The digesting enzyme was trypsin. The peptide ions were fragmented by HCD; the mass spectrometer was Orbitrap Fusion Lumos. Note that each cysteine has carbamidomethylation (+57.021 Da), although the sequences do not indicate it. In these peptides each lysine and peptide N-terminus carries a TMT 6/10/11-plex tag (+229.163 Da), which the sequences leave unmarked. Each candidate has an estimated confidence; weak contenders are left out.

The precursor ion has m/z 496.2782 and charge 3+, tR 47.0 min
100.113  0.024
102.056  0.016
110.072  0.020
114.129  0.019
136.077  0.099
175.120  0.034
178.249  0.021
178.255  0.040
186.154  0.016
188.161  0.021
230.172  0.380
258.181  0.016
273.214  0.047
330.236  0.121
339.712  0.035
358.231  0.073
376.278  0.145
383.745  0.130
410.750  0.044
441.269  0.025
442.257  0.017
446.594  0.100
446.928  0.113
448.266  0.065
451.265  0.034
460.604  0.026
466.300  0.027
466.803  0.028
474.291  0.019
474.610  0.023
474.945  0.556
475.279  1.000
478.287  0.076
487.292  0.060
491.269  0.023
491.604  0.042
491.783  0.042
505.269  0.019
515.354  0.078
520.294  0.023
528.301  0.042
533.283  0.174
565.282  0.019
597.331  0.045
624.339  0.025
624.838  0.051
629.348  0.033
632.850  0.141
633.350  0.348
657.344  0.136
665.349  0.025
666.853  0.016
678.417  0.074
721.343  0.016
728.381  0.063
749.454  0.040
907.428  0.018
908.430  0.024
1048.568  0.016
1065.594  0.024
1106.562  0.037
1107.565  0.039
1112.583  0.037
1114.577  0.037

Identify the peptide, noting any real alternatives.
QM[Oxidation]SEAYRK
Match probability: 99%

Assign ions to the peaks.
376.278 = y1, 383.745 = y4^2, 448.266 = y5^2, 491.783 = y6^2, 358.231 = b1, 505.269 = b2, 721.343 = b4, 515.354 = y2-NH3, 258.181 = y2-NH3^2, 678.417 = y3-NH3, 339.712 = y3-NH3^2, 749.454 = y4-NH3, 1065.594 = y7-CH4SO, 441.269 = b2-CH4SO, 528.301 = b3-CH4SO, 657.344 = b4-CH4SO, 728.381 = b5-CH4SO, 330.236 = a1, 474.945 = parent-CH4SO^3, 102.056 = immonium E, 136.077 = immonium Y, 230.172 = tag ion

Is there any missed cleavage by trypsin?
It contains 1, located after R7.